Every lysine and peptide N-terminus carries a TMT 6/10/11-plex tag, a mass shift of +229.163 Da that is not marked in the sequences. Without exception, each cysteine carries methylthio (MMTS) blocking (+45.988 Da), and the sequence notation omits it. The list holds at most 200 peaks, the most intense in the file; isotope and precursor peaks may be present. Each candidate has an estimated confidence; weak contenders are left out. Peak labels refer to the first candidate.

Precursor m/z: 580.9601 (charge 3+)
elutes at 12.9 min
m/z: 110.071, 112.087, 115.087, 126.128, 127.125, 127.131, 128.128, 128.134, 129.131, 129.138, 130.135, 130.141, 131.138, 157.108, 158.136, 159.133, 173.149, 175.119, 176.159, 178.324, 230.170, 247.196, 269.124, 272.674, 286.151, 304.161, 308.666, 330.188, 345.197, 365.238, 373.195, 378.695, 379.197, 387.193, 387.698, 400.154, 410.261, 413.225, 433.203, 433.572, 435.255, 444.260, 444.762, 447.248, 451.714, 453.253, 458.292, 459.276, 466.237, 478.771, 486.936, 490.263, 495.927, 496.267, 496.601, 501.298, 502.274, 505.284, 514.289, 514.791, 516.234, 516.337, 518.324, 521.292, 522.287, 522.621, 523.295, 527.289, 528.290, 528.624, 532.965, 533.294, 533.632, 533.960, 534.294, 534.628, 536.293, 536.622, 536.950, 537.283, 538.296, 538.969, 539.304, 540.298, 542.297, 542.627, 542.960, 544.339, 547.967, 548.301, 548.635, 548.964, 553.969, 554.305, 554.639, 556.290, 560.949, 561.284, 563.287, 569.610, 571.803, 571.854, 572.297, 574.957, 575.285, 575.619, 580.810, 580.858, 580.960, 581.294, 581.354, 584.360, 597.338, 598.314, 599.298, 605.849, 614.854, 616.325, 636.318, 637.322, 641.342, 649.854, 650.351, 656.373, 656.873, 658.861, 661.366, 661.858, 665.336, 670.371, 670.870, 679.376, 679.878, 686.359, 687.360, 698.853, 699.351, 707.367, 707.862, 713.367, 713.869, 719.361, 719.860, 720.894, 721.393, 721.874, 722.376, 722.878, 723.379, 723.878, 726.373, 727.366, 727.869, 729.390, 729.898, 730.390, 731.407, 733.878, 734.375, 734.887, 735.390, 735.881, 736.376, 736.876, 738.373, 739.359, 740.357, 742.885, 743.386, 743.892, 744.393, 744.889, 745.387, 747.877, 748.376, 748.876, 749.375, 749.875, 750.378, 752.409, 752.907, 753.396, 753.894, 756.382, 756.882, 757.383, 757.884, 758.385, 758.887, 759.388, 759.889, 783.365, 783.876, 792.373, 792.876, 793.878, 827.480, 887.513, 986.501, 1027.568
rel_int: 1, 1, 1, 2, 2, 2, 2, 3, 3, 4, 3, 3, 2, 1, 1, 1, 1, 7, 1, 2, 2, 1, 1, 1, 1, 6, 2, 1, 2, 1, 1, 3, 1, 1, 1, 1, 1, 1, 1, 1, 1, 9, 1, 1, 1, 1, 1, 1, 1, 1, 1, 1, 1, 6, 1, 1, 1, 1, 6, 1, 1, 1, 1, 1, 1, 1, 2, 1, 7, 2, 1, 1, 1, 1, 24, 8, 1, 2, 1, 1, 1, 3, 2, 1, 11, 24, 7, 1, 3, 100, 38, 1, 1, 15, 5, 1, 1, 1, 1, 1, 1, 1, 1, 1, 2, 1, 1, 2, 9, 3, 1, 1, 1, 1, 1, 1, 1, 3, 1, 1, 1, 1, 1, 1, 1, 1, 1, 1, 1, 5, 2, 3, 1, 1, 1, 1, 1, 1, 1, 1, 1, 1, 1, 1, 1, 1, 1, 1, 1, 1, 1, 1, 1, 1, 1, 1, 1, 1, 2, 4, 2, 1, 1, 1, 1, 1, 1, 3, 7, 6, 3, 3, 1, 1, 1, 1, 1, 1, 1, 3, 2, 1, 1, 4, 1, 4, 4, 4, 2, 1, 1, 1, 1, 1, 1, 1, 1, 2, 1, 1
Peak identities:
175.119  y1 +R
304.161  y2 +E
433.203  y3 +E
887.513  y5 +PK
444.260  y5^2
345.197  b1 +D
501.298  b2 +R
616.325  b3 +D
308.666  b3^2
719.361  b8^2
783.876  b9^2 +E
157.108  y1-H2O
286.151  y2-H2O
435.255  y5-H2O^2
478.771  y6-H3PO4^2
1027.568  y7-H3PO4
514.289  y7-H3PO4^2
571.803  y8-H3PO4^2
649.854  y9-H3PO4^2
598.314  b3-H2O
599.298  b3-NH3
756.382  b5-H3PO4
378.695  b5-H3PO4^2
605.849  b7-H3PO4^2
670.371  b8-H3PO4^2
734.887  b9-H3PO4^2
548.301  prec-H3PO4^3
574.957  prec-H2O^3
580.960  prec^3
584.360  int PKE
112.087  imm R-NH3
230.170  cleaved tag
126.128  reporter ion
127.125  reporter ion
127.131  reporter ion
128.128  reporter ion
128.134  reporter ion
129.131  reporter ion
129.138  reporter ion
130.135  reporter ion
130.141  reporter ion
131.138  reporter ion
379.197  b5-H3PO4^2 M+1
444.762  y5^2 M+1
514.791  y7-H3PO4^2 M+1
548.635  prec-H3PO4^3 M+1
581.294  prec^3 M+1
650.351  y9-H3PO4^2 M+1
670.870  b8-H3PO4^2 M+1
719.860  b8^2 M+1
735.390  b9-H3PO4^2 M+1
757.383  b5-H3PO4 M+1
758.385  b5-H3PO4 M+2
759.388  b5-H3PO4 M+3
Top candidate: DRDAS(+79.97)PKEER
Confidence: very strong, 99%
Modifications: phosphorylation on S5
Elemental formula: C63[13C]8H120N19[15N]2O27P
Calculated monoisotopic mass: 1739.8609 Da
Precursor mass error: -1.4 ppm
Protein: Probable ATP-dependent RNA helicase DDX23 (Ddx23, D3Z0M9)
Residues: 10-19
Species: Mus musculus
Measured neutral mass: 1739.858 Da
Order not fixed by the main ion series: A4-S5, P6-K7

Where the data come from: Source organism: Mus musculus. Recorded for this sample: strain: C57BL/6J; material: quadriceps muscle; extract: TiO2 phosphopeptide enrichment (acetyl-lysine flow-through); sex: female; mixed groups: young, aged, aged + Corylin, pooled reference. The proteins had been digested by trypsin. What were the spectra measured on? Orbitrap Fusion Lumos.